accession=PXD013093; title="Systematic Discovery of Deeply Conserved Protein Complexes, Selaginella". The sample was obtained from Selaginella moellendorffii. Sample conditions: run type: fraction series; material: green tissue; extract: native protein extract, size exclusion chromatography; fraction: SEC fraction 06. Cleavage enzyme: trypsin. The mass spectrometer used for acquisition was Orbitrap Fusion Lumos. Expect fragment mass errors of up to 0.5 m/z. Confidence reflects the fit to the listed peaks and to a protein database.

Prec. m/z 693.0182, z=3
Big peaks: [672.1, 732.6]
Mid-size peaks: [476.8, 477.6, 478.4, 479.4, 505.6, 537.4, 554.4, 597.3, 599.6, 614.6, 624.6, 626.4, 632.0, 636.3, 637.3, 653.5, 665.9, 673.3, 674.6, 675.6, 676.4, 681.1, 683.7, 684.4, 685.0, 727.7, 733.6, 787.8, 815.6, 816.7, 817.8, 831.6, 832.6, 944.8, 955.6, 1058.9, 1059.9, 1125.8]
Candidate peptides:
1. RGEFIVIHGIESDSAATM(ox)K: 0.90
Molecular formula: C89H145N25O30S
Monoisotopic mass: 2076.0310 Da
Share of listed intensity explained: 24%
Backbone bonds with an ion: 7 of 18
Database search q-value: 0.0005
Observed mass: 2076.033 Da
Order not shown by the fragments: R1-I7, S12-D13, A15-K19
Fragment annotation: {"815.6": "b7+", "505.6": "b9++", "632.0": "y12++", "1125.8": "y11+", "537.4": "y5+", "478.4": "y9++", "955.6": "y9+", "816.7": "b7+ iso1", "554.4": "y11-H2O++", "626.4": "b11++", "624.6": "y6+", "727.7": "b13++", "674.6": "a6+"}